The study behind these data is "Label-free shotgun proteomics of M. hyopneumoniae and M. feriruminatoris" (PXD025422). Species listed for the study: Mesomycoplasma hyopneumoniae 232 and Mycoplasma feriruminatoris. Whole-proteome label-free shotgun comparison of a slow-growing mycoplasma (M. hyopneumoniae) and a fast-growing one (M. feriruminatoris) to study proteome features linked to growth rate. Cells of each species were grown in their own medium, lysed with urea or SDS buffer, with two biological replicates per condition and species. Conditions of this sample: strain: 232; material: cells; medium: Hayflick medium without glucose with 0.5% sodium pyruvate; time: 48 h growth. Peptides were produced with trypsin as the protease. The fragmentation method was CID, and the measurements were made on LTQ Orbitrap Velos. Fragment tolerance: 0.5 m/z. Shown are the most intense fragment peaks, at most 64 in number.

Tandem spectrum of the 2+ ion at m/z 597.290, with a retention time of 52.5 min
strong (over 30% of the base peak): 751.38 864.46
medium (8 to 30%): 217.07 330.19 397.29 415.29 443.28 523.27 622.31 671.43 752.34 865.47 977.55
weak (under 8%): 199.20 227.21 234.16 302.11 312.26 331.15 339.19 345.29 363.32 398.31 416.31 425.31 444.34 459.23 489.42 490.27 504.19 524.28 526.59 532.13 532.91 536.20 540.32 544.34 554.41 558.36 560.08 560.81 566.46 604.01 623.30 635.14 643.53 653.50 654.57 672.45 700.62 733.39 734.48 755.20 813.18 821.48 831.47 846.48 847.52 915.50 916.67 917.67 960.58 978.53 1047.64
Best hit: TDLIEVC[Carbamidomethyl]ESK
Match probability: 0.99
Calculated mass: 1192.5646 Da
Share of listed intensity explained: 80%
Cleavages seen: 6 of 9
Organism: Mesomycoplasma hyopneumoniae
Neutral mass: 1192.565 Da
Assignments:
751.38,y6+
864.46,y7+
330.19,b3+
523.27,y4+
622.31,y5+
752.34,y6+ iso1
977.55,y8+
443.28,b4+
865.47,y7+ iso1
415.29,a4+
671.43,b6+
217.07,b2+
489.42,y8++
554.41,b5-H2O+
978.53,y8+ iso1
623.30,y5+ iso1
733.39,y6-H2O+
524.28,y4+ iso1
425.31,b4-H2O+
544.34,a5+
199.20,b2-H2O+
653.50,b6-H2O+
312.26,b3-H2O+
672.45,b6+ iso1
831.47,b7+
444.34,b4+ iso1
734.48,y6-H2O+ iso1